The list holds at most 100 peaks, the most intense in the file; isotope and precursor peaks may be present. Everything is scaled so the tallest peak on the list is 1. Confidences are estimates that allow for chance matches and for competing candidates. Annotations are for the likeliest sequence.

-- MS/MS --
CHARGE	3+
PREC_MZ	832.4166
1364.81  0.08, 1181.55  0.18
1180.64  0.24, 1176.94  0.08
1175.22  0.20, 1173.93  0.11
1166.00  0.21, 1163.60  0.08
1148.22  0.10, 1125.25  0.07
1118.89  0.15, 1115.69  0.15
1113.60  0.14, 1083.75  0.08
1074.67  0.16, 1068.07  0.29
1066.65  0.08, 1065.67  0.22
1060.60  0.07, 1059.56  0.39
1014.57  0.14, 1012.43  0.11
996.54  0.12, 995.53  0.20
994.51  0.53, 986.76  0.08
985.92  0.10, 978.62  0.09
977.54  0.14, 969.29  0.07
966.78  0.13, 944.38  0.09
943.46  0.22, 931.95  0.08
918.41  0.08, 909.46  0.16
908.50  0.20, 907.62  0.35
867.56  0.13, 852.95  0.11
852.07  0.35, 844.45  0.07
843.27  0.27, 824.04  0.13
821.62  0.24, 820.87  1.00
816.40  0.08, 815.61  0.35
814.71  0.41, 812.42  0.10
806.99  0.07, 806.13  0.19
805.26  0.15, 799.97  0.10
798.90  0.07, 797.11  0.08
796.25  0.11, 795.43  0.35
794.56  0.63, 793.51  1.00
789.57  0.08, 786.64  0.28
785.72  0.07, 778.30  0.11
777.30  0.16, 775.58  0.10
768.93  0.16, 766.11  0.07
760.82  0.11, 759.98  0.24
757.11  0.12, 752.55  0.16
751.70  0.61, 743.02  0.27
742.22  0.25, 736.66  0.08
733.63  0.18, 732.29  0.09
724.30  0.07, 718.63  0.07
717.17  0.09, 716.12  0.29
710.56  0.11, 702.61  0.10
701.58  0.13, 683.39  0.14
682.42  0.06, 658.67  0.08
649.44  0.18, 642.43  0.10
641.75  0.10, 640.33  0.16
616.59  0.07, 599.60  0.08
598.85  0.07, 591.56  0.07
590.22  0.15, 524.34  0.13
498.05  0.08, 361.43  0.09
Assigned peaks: y3+ = 361.43 | y4+ = 524.34 | y7+ = 793.51 | y8+ = 907.62 | y9+ = 994.51 | y10+ = 1065.67 | y11+ = 1180.64 | y12++ = 641.75 | y15++ = 798.90 | y16++ = 867.56 | y18++ = 966.78 | y20++ = 1074.67 | y21++ = 1148.22 | y21+++ = 766.11 | b9+ = 1012.43 | b10+ = 1113.60 | b12++ = 658.67 | b13++ = 716.12 | b14++ = 751.70 | b16++ = 852.07 | b20++ = 1068.07 | b21++ = 1118.89 | b22++ = 1175.22 | y13-H2O+ = 1364.81 | b11-H2O++ = 598.85 | y9-NH3+ or b19-H2O++ = 977.54 | y7+ isotope = 794.56 | y8+ isotope = 908.50 | y9+ isotope = 995.53 | y10+ isotope = 1066.65 | y11+ isotope = 1181.55
Proposed sequence: VTM(+15.99)SEVVHLTTTDASNPATYTIK
ID confidence: almost certain
Modified residues: oxidation on M3
Elemental formula: C107H175N27O39S
Precursor neutral mass: 2494.228 Da
Stretches of unproven order: V1-T2, S4-E5, P17-T19

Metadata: Species in the dataset: Bathymodiolus thermophilus and Bathymodiolus azoricus. The sample: material: gill tissue. The proteins had been digested by trypsin. The fragment scans are low resolution (about ±0.5 m/z).